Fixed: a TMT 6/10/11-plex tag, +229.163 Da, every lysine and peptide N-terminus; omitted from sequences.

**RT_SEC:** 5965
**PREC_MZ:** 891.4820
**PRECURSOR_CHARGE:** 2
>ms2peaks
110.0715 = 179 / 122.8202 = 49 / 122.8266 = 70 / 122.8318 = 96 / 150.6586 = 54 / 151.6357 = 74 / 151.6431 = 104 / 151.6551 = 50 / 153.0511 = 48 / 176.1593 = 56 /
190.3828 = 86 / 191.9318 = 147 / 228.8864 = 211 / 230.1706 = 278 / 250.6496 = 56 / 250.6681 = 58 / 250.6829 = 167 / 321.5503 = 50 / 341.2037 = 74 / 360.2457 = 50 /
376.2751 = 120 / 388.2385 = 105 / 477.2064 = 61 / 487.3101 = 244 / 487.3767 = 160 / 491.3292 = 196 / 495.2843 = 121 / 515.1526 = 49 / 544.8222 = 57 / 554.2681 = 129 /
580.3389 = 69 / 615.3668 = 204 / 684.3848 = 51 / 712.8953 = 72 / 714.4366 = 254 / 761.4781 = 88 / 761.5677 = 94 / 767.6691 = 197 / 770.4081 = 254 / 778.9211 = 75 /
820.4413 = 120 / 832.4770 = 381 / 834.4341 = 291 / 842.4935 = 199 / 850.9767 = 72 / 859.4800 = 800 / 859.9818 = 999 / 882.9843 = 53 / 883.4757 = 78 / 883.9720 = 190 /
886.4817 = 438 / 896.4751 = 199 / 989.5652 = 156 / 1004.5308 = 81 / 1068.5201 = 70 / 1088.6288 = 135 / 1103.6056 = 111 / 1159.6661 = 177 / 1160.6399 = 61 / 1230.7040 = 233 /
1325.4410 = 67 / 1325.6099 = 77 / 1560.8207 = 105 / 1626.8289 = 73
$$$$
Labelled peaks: {"376.2751": "y1+ +K", "896.4751": "y5+", "1068.5201": "y7+ +GD", "388.2385": "b2+ +SA", "487.3101": "b3+ +V", "615.3668": "b4+ +Q", "714.4366": "b5+ +V", "886.4817": "b7+ +GD", "832.4770": "y5-CH4SO+", "1004.5308": "y7-CH4SO+", "360.2457": "a2+", "859.4800": "p-CH4SO++", "230.1706": "intact tag", "859.9818": "p-CH4SO++ isotope"}
Possible peptides:
- SAVQVGDPFM[Oxidation]EK | 99%
PTMs: oxidation on M10; Calculated mass: 1780.9435 Da; Precursor mass error: +3.3 ppm; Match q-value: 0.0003; Protein: Phosphoribosylformylglycinamidine synthase subunit PurL (purL, A0A6N2Y8U3); Residues: 243-254; Protein's organism: Lacticaseibacillus rhamnosus; Measured neutral mass: 1780.949 Da

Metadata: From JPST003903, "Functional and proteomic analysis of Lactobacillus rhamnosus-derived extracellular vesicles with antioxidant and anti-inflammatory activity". The sample was obtained from Lacticaseibacillus rhamnosus. Sample details: strain: BS-Pro-8 (KCTC 15876BP); material: bacterial vesicles (extracellular vesicles and cell-derived vesicles, pooled); method: TMT 6-plex, nano-LC C18, Orbitrap Exploris 480; tmt channels: extracellular vesicles and cell-derived vesicles. Protease used: trypsin. Fragmentation by HCD.